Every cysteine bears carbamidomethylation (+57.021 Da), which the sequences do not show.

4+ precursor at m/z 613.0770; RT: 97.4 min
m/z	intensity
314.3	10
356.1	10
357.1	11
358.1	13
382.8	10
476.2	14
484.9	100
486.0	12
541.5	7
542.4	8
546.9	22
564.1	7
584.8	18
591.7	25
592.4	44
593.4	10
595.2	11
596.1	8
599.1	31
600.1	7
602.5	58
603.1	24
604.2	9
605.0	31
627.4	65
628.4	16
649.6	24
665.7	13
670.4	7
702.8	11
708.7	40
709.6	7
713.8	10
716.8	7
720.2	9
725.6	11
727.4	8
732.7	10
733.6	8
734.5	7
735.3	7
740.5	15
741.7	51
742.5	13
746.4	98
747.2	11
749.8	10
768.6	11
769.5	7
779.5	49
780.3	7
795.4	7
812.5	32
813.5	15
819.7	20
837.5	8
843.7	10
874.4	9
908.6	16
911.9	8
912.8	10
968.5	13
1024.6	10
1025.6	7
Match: [+43.0058]-AVIERISPDKDVDGFHPLNVGK, 0.75; or other, 0.25
Precursor neutral mass: 2448.279 Da
Annotated peaks:
y6²⁺ 314.3
y7²⁺ 382.8
y9²⁺ 484.9
y10²⁺ 542.4
y15³⁺ 546.9
y11²⁺ 591.7
y6 627.4
y6+i 628.4
y12²⁺ 649.6
y18³⁺ 665.7
y19³⁺ 708.7
y13²⁺ 713.8
b6 725.6
b13²⁺ 741.7
y7-H2O or y20³⁺ 746.4
b21³⁺ 768.6
y21³⁺ 779.5
b7-NH3 795.4
b7 812.5
b7+i 813.5
y15²⁺ 819.7
b15²⁺ 843.7
b16²⁺ 911.9
y9 968.5
b9 1024.6
b9+i 1025.6

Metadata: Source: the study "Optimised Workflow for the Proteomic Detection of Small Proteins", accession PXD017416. Sampled organism(s): Bacillus subtilis subsp. subtilis str. 168. Sample conditions: strain: 168 trp+; material: cells; extract: Lys-C digest; method: LTQ Orbitrap Elite, CID. The method of fragmentation was CID. Expect fragment mass errors of up to 0.5 m/z.